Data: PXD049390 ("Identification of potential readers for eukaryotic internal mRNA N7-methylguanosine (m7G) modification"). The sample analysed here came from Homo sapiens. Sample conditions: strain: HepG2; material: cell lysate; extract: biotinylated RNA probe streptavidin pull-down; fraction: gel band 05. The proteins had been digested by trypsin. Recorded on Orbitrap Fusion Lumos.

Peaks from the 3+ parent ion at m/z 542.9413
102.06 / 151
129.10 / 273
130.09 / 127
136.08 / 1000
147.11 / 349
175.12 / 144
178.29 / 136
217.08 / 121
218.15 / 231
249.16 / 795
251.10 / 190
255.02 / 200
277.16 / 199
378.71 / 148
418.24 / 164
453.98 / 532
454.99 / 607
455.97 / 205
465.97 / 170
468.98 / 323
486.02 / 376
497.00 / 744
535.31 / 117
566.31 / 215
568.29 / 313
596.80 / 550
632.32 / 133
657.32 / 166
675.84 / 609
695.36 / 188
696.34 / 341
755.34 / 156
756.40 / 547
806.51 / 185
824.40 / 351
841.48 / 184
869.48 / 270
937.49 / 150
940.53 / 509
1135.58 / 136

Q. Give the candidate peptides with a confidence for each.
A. YLSAGPTLQYDKDR [99%]

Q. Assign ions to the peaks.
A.
immonium Y 136.08
a2 249.16
y12^2+ 675.84
y10^2+ 596.80
y6 824.40
y5 696.34
y9^2+ 568.29
b2 277.16
y3 418.24
y1 175.12
y9 1135.58
y11^2+ 632.32